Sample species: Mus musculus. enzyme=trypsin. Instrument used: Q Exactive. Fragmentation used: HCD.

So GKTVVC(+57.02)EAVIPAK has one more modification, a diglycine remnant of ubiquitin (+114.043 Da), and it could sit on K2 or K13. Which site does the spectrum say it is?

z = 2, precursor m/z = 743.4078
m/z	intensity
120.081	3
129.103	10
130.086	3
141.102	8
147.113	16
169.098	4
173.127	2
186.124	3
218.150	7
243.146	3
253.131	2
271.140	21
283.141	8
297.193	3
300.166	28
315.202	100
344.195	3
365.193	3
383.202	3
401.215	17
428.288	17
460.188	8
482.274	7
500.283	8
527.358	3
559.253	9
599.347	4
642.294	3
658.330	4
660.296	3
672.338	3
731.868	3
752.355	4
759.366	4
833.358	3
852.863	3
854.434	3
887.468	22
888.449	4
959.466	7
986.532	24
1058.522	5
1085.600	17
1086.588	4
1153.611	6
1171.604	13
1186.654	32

Position of the modification: K2. Written out: GK(+114.04)TVVC(+57.02)EAVIPAK. Localization to K2 is in line with b2 at 300.166, y3 at 315.202 and y11 at 1186.654; localization to K13 is not.

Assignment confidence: 0.99
Annotated peaks:
129.103 → y1-H2O
130.086 → y1-NH3
141.102 → int. PA-CO
147.113 → y1
169.098 → int. PA
218.150 → y2
283.141 → b2-NH3
297.193 → y3-H2O
300.166 → b2
315.202 → y3
344.195 → int. K(+114.04)T
383.202 → b3-H2O
401.215 → b3
428.288 → y4
460.188 → int. VC(+57.02)EA
482.274 → b4-H2O
500.283 → b4
527.358 → y5
599.347 → b5
887.468 → y8
959.466 → b8
986.532 → y9
1058.522 → b9
1085.600 → y10
1153.611 → b10-H2O
1171.604 → b10
1186.654 → y11